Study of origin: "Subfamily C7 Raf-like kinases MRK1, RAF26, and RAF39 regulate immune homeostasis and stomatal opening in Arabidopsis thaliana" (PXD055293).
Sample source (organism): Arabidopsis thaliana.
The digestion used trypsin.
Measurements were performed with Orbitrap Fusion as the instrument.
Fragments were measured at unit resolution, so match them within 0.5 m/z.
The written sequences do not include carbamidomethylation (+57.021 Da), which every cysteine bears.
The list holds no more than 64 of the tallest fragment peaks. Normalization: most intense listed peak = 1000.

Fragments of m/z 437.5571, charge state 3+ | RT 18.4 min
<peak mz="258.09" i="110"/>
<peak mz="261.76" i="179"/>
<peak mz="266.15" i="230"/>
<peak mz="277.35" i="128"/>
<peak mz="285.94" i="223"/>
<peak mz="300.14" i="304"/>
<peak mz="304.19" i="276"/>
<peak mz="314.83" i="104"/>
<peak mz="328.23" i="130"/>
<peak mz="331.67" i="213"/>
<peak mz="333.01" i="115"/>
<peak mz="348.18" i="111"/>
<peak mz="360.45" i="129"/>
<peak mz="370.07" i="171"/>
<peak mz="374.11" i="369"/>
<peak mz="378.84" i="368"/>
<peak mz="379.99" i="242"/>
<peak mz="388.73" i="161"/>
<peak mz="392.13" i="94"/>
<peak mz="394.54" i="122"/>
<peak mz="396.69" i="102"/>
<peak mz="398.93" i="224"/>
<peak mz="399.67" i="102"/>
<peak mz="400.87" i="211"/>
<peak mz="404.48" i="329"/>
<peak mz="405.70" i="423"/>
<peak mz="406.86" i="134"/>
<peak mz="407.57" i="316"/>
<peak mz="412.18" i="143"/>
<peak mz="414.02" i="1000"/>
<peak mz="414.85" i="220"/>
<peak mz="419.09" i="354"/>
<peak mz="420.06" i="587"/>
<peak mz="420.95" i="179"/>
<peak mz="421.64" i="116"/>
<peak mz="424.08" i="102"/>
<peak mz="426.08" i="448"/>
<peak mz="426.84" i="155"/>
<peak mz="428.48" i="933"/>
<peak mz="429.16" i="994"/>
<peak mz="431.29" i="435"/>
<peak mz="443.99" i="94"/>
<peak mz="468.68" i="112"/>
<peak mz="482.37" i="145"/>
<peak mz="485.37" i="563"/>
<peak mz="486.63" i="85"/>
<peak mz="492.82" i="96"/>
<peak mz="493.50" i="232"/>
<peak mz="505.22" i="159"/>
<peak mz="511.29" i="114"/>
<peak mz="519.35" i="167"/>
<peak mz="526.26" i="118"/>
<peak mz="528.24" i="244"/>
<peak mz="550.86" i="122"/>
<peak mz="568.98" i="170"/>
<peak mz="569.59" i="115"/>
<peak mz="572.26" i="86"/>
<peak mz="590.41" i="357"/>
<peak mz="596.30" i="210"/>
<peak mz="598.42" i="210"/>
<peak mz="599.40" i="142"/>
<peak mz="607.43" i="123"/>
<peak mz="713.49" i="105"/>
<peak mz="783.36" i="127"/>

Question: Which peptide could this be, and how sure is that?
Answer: RGGVDLGQSHER
Match confidence: 95%

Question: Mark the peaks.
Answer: 304.19 is y2; 528.24 is y4; 713.49 is y6; 414.02 is y7++; 485.37 is b5; 598.42 is b6; 300.14 is b6++; 328.23 is b7++; 783.36 is b8; 568.98 is b11++ or y11-H2O++

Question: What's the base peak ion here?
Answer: The signal at m/z 414.02 corresponds to y7++, namely the last 7 residues (LGQSHER), charge 2+.

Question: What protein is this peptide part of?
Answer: MACPF domain-containing protein NSL1 (NSL1, Q9SGN6), residues 274 to 285; number of other genes with the same peptide: 1.